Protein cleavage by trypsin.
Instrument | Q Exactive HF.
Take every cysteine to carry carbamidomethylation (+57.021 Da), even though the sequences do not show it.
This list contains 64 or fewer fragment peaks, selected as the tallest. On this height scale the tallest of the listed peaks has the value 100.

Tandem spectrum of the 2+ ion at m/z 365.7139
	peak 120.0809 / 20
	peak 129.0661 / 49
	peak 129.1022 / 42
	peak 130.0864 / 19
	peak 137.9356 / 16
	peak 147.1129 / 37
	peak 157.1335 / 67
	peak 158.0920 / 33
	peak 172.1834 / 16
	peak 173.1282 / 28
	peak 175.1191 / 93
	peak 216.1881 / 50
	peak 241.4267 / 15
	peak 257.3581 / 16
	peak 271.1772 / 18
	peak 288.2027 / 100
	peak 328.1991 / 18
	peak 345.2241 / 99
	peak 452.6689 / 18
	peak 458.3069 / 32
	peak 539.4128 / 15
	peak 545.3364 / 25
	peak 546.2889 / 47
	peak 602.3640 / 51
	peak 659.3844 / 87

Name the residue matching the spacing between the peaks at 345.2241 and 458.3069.
Spacing 113.0828 -> leucine or isoleucine (L/I), residue mass 113.0841.

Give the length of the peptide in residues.
Peptide length = 8 residues.

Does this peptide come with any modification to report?
None to report.

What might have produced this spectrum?
AGGSLGIR
Confidence: very strong

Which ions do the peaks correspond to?
175.12 y1, 288.20 y2, 345.22 y3, 458.31 y4, 545.34 y5, 602.36 y6, 659.38 y7, 129.07 b2, 271.18 y2-NH3, 328.20 y3-NH3, 158.09 a3

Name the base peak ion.
The ion at m/z 288.2027 is y2, corresponding to the last 2 residues (IR), charge 1+.

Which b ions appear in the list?
b2.

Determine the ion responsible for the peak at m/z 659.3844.
Identity of m/z 659.3844: y7 - the last 7 residues (GGSLGIR), charge 1+.